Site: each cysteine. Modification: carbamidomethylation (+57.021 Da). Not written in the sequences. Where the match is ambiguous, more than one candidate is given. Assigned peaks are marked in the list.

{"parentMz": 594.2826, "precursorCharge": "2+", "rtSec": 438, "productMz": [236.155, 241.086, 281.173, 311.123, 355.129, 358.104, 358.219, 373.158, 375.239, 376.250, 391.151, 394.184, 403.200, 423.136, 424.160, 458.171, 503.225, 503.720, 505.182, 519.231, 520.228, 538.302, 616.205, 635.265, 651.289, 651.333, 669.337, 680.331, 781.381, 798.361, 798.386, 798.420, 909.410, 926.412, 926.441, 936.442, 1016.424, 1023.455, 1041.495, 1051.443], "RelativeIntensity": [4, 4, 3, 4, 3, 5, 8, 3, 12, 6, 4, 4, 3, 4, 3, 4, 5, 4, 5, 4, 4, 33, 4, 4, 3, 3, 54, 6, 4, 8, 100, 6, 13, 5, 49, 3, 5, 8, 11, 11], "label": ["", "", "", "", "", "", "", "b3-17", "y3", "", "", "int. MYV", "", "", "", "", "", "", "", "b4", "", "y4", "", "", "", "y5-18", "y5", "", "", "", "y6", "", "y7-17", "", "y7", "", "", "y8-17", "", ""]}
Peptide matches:
1) FNQEMYVTR 99%
Mods: none; Elemental formula: C52H78N14O16S; Error: +5.5 ppm; Bonds covered: 5 of 8; Stretches of unproven order: F1-N2, V7-R9

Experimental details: The biological source of the sample is Mus musculus. Recorded for this sample: method: nanoLC-MS/MS, timsTOF Pro. Proteins were subjected to digestion with trypsin.